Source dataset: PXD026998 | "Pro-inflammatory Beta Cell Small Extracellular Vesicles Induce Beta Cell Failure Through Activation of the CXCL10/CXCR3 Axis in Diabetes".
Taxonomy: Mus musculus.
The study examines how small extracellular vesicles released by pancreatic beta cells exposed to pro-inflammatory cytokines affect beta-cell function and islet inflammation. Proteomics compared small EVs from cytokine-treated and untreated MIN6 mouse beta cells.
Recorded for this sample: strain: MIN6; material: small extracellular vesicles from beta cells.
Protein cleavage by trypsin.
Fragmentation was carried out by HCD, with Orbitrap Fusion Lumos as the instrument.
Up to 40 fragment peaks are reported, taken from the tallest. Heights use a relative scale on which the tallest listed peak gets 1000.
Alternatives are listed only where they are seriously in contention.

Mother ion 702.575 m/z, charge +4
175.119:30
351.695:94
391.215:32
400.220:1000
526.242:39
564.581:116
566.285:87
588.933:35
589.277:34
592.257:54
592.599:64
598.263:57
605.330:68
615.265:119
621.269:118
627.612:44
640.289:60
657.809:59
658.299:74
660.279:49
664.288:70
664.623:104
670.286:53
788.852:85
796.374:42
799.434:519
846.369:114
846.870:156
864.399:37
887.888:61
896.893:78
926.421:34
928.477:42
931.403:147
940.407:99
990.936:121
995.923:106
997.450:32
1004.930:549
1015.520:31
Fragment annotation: 175.119 y1 +R | 605.330 y5 | 351.695 y6²⁺ +P | 799.434 y7 +P | 400.220 y7²⁺ | 928.477 y8 +E | 660.279 b6 | 931.403 b8 +RD | 589.277 b10²⁺ +FV | 657.809 b11²⁺ +H | 788.852 b13²⁺ +FD | 526.242 b13³⁺ | 846.369 b14²⁺ +D | 564.581 b14³⁺ | 896.893 b15²⁺ +T | 598.263 b15³⁺ | 940.407 b16²⁺ +S | 1004.930 b17²⁺ +E | 670.286 b17³⁺ | 391.215 y7-H2O²⁺ | 887.888 b15-H2O²⁺ | 995.923 b17-H2O²⁺ | 846.870 b14²⁺ 13C
Candidate: AEMGRN[Deamidated]RDFVHFDDTSEPPTETVR (0.85)
Matched intensity: 76% | Source protein: Alpha-2-macroglobulin (A2M, Q7SIH1) | Neutral mass: 2806.271 Da | Order taken from the database: A1-N6, R7-D8, F9-V10, F12-D13, T20-V23